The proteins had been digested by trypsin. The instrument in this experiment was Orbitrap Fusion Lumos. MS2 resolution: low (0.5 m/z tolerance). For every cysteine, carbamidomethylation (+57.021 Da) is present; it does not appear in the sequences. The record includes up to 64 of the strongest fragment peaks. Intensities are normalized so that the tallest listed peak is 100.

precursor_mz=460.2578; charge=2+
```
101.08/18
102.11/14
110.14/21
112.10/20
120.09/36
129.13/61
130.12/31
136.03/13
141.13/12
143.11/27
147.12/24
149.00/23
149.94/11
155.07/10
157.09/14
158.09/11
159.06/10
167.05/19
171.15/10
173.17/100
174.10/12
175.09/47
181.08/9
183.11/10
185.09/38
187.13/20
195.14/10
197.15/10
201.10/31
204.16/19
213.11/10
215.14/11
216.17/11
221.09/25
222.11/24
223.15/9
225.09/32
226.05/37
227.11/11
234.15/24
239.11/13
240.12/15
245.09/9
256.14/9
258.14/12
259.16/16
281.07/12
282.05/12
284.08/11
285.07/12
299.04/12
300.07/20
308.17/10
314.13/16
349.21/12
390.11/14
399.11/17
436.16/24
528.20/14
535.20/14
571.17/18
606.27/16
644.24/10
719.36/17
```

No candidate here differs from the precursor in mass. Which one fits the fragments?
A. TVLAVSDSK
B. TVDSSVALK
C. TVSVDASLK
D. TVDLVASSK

Option A, TVLAVSDSK. A count of matched b and y ions gives 10 for A, 4 for B, 3 for C and 5 for D.

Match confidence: secure
Peak identities: 147.12 [y1], 234.15 [y2], 349.21 [y3], 436.16 [y4], 535.20 [y5], 606.27 [y6], 719.36 [y7], 201.10 [b2], 314.13 [b3], 129.13 [y1-H2O], 183.11 [b2-H2O], 173.17 [a2]